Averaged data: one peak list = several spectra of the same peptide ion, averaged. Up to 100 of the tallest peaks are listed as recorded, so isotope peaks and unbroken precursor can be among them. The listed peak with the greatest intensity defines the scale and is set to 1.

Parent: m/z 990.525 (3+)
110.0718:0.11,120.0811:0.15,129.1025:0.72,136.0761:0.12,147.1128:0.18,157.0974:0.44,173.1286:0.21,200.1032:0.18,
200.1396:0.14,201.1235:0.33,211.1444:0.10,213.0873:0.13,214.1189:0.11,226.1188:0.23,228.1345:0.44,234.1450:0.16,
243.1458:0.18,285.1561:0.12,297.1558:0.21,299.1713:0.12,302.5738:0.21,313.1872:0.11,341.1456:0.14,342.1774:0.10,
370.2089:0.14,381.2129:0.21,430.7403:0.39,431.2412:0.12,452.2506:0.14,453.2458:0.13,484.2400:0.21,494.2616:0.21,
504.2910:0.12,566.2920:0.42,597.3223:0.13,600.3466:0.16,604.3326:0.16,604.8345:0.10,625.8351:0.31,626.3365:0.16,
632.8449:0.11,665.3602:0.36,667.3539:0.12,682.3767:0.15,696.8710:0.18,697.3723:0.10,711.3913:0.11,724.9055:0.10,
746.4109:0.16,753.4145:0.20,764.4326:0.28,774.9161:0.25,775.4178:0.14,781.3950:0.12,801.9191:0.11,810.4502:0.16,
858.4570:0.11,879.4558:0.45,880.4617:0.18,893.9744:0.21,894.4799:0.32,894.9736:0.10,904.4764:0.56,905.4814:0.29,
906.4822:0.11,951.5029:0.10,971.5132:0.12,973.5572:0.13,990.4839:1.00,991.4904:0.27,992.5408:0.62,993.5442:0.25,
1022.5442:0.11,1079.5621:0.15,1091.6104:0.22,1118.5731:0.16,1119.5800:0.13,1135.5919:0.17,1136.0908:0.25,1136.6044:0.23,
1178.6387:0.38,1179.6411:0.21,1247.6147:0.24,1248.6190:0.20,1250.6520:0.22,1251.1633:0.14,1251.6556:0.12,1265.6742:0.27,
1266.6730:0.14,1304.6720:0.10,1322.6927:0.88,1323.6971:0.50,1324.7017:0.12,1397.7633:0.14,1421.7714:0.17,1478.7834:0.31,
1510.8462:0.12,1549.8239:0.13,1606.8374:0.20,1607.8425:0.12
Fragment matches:
y1 +K 147.1128
y4 +FAE 494.2616
y8 904.4764
y10 +DV 1118.5731
y11 +E 1247.6147
y1-H2O 129.1025
b5-H2O 484.2400
b6-H2O 597.3223
immonium F 120.0811
y8 M+1 905.4814
y8 M+2 906.4822
y10 M+1 1119.5800
y11 M+1 1248.6190
Likeliest peptide: TGTIEIIAPLSGEIVN[Deamidated]IEDVPDVVFAEK
Match confidence: highly likely, 90%
Mods: deamidation on N16 | Calculated monoisotopic mass: 2968.5533 Da | Source protein: PTS system glucose-specific EIIA component (crr, P69783) | Location: 18-45 | Protein's organism: Escherichia coli | Order taken from the database: T1-I17, D19-V20, P21-V24, F25-E27

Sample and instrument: Organism of origin: Escherichia coli. For these spectra the fragmentation method was HCD.